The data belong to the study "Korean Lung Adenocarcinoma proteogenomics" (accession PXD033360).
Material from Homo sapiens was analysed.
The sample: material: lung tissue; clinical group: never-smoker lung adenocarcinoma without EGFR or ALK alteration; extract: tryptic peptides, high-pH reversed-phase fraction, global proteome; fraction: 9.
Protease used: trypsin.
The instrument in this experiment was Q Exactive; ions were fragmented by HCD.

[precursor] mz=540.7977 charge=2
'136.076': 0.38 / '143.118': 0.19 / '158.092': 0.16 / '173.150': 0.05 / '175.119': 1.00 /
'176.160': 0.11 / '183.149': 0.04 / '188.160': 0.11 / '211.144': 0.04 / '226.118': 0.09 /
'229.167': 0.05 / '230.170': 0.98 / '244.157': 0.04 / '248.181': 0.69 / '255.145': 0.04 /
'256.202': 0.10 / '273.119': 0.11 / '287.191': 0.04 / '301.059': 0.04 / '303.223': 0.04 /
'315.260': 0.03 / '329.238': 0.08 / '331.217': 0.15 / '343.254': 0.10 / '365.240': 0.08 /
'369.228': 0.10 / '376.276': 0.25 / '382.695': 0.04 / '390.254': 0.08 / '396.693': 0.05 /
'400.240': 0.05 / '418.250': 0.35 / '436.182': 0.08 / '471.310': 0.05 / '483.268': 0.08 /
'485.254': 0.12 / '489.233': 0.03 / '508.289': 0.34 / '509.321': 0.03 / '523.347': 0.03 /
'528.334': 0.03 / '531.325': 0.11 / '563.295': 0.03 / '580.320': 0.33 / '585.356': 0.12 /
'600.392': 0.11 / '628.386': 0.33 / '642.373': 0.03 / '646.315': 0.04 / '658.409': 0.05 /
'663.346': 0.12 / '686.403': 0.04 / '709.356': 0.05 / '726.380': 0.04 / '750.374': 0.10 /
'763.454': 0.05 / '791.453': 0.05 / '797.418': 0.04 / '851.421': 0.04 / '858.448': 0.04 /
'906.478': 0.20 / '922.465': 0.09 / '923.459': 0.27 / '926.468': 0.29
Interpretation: (tmt)-TSPLYDR (confidence 90%)
Modifications: a TMT 6/10/11-plex tag on the N-terminus; Elemental formula: C45[13C]4H78N11[15N]O15; Theoretical neutral mass: 1079.5814 Da; Precursor mass error: -0.5 ppm; Matched intensity: 49%; Bonds covered: 5 of 6; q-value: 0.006; Order taken from the database: P3-L4
Annotated peaks: 136.076 imm Y; 158.092 y(1)-NH3; 175.119 y(1); 230.170 intact tag; 273.119 y(2)-NH3; 303.223 a(1); 331.217 b(1); 390.254 a(2); 400.240 b(2)-H2O; 418.250 b(2); 436.182 y(3)-NH3; 489.233 internal PLYD; 600.392 a(4); 628.386 b(4); 646.315 y(5)-NH3; 663.346 y(5); 750.374 y(6); 763.454 a(5); 791.453 b(5); 906.478 b(6)